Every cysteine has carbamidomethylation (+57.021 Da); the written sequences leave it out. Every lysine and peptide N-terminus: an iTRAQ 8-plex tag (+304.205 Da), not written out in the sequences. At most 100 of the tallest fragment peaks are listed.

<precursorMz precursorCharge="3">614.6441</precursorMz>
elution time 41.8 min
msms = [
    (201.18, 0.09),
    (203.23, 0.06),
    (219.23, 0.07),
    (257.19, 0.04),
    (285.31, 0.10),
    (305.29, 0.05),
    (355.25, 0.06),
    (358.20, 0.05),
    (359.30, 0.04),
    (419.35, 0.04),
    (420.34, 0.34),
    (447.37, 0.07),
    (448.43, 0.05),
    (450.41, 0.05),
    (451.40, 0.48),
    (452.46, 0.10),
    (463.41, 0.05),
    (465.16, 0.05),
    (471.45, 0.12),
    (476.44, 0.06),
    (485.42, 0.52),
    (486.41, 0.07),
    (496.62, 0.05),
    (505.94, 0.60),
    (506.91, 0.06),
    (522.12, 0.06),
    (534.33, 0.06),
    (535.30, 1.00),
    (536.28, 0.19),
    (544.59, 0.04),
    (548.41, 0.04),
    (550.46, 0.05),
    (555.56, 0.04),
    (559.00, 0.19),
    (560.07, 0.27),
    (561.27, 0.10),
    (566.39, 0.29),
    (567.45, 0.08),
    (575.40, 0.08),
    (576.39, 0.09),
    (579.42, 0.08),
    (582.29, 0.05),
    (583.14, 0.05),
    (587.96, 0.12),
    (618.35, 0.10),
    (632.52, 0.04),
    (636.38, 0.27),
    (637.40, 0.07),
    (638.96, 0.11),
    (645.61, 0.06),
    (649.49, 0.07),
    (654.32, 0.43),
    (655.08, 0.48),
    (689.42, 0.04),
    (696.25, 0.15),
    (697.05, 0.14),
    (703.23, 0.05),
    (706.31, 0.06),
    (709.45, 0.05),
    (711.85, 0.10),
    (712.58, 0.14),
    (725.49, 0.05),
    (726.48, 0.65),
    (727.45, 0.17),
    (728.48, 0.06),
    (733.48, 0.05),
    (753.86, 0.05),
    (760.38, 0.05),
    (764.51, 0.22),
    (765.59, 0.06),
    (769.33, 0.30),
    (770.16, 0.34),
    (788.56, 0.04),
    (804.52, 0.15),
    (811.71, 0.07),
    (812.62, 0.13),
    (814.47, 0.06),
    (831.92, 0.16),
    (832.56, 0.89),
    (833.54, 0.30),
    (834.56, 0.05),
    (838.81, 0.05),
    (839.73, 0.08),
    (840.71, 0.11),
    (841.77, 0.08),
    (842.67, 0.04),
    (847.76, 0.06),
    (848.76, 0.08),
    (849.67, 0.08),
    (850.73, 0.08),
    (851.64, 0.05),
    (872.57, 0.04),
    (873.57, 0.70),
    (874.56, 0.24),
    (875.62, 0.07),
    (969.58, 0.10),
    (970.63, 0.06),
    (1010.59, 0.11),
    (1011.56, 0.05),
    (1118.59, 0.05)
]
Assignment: DDTPVHFCDK
P(correct): 90%
Other candidates: n/a
Mods: only the fixed ones; Molecular formula: C66[13C]14H124N20[15N]2O25S; Precursor error: -7.3 ppm; Share of listed intensity explained: 59%; Cleavages seen: 9 of 9; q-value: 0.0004; From protein: E3 ubiquitin-protein ligase Hakai (Cbll1, A0ABK0LJ47); Position in protein: 150-159; Neutral mass: 1840.910 Da
Explained peaks: b1 (420.34) | y1 (451.40) | y1 iso1 (452.46) | b6^2+ (485.42) | y5^2+ (505.94) | b2 (535.30) | b2 iso1 (536.28) | y2-H2O (548.41) | y6^2+ (555.56) | b7^2+ (559.00) | y2 (566.39) | y2 iso1 (567.45) | b3-H2O (618.35) | b3 (636.38) | b3 iso1 (637.40) | b8^2+ (638.96) | y8^2+ (654.32) | b9^2+ (696.25) | y3-NH3 (709.45) | y9^2+ (711.85) | y3 (726.48) | y3 iso1 (727.45) | b4 (733.48) | b5-H2O (814.47) | b5 (832.56) | b5 iso1 (833.54) | y4 (873.57) | y4 iso1 (874.56) | b6 (969.58) | b6 iso1 (970.63) | y5 (1010.59) | y5 iso1 (1011.56)

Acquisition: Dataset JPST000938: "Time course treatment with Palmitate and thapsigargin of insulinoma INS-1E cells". This one is from Rattus rattus. Sample details: material: INS-1E insulinoma cells; strain: INS-1E. The enzyme used for digestion was trypsin. Fragment spectra were generated by CID and measured on LTQ Orbitrap Velos. The fragment scans are low resolution (about ±0.5 m/z).